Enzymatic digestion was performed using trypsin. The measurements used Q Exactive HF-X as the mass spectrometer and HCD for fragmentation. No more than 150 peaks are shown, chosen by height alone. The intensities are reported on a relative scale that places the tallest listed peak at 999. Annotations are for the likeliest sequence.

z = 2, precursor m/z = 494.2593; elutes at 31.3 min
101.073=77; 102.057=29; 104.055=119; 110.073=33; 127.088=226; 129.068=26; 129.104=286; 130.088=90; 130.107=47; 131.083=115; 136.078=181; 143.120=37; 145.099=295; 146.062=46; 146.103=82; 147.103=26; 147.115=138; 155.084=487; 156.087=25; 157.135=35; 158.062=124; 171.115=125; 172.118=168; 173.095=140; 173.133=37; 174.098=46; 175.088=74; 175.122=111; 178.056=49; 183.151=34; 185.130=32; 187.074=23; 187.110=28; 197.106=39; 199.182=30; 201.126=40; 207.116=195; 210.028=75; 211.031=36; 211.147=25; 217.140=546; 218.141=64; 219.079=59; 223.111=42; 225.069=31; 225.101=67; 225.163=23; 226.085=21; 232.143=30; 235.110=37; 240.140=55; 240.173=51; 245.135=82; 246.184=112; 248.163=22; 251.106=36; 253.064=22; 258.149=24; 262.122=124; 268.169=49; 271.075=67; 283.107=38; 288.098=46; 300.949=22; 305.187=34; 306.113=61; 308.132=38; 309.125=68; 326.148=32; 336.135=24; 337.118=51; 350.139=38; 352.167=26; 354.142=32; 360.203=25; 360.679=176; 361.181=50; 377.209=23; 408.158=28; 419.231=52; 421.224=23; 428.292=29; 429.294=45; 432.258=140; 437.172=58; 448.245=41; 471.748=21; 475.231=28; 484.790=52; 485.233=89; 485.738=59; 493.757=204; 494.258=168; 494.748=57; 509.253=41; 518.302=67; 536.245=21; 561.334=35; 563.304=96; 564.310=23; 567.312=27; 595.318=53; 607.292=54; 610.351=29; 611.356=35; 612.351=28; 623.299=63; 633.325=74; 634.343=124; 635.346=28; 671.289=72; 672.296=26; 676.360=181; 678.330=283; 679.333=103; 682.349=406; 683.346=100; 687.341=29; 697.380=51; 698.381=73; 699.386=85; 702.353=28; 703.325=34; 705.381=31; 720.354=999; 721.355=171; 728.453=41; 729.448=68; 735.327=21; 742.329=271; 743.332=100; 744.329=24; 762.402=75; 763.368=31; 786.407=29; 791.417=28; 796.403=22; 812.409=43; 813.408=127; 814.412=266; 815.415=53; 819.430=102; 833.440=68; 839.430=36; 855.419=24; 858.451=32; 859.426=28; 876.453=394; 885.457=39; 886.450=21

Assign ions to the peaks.
| m/z | ion |
|---|---|
| 175.122 | y1 +R |
| 509.253 | y4 +NGY |
| 623.299 | y5 +N |
| 720.354 | y6 +P |
| 360.679 | y6^2 |
| 833.440 | y7 +L |
| 155.084 | b2 +GP |
| 268.169 | b3 +L |
| 813.408 | b8 |
| 703.325 | y6-17 |
| 352.167 | y6-17^2 |
| 127.088 | a2 |
| 240.173 | a3 |
| 494.258 | prec^2 |
| 326.148 | internal PNN |
| 136.078 | immonium Y |
| 156.087 | b2 iso1 |
| 361.181 | y6^2 iso1 |
| 721.355 | y6 iso1 |

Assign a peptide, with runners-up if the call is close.
  GPLPNNGYR, probability 0.98

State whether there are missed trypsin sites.
No missed cleavages.